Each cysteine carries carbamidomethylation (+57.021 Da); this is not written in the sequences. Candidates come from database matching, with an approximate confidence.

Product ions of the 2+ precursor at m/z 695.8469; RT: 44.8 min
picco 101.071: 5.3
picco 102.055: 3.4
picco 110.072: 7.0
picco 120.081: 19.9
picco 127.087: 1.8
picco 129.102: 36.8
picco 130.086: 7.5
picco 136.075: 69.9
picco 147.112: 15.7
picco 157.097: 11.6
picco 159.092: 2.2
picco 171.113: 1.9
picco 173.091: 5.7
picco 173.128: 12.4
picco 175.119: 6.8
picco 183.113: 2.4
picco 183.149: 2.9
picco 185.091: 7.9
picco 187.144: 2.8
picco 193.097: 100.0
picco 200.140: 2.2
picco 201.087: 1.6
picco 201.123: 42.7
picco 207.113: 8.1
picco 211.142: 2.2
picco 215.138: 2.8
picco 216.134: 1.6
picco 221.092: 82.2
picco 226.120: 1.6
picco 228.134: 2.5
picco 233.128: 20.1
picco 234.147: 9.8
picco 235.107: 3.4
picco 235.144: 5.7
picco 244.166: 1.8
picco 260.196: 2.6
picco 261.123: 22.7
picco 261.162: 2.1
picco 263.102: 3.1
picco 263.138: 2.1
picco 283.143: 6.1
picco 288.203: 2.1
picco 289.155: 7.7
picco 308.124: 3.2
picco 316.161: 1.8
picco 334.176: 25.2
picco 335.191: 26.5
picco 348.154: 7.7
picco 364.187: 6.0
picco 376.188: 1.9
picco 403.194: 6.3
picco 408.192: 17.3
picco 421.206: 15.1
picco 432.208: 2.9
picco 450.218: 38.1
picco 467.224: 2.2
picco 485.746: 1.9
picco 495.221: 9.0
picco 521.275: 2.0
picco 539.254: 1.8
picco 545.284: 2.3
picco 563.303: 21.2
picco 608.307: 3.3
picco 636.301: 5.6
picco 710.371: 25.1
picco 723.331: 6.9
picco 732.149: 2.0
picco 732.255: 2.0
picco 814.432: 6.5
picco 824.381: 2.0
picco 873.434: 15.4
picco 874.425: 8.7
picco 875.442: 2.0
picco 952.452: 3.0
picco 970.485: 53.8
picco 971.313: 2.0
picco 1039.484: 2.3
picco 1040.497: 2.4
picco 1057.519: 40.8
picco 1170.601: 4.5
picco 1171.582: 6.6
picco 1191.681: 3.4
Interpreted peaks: {"immonium F": 120.081, "y1-18": 129.102, "y1-17": 130.086, "immonium Y": 136.075, "y1": 147.112, "int(SP-28)": 157.097, "int(IS-28)": 173.128, "int(IS-18)": 183.113, "int(SP)": 185.091, "a2": 193.097, "int(IS)": 201.123, "y2-18": 216.134, "b2": 221.092, "int(PY-28)": 233.128, "y2": 234.147, "int(PY)": 261.123, "int(FI)": 261.162, "b3-18": 316.161, "b3": 334.176, "y3": 335.191, "int(SPY)": 348.154, "int(YIS)": 364.187, "int(FIN[Deamidated])": 376.188, "b4-18": 403.194, "int(PYF)": 408.192, "b4": 421.206, "y4-18": 432.208, "y4": 450.218, "y8(2+)": 485.746, "int(SPYF)": 495.221, "int(PYFI)": 521.275, "y5": 563.303, "int(PYFIN[Deamidated])": 636.301, "y6": 710.371, "y7": 873.434, "y8": 970.485, "b9-17": 1039.484, "y9-17": 1040.497, "y9": 1057.519, "y10": 1170.601}
Top candidate: GYISPYFIN[Deamidated]TSK
Reliability: near certain, 99%
Precursor error: -1.7 ppm
Explained intensity: 84%
Bonds covered: 10 of 11
Protein: 60 kDa heat shock protein, mitochondrial (HSPD1, P10809)
Residues: 222-233
Observed mass: 1389.679 Da
Stretches of unproven order: G1-Y2

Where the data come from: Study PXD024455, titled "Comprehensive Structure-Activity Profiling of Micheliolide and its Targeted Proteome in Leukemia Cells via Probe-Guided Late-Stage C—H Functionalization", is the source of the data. Source species: Homo sapiens. Sample conditions: strain: M9-ENL1; material: cell lysate; extract: neutravidin pull-down with biotinylated micheliolide probe. The protease here was trypsin. The mass spectrometer used was Q Exactive Plus, with HCD as the fragmentation method.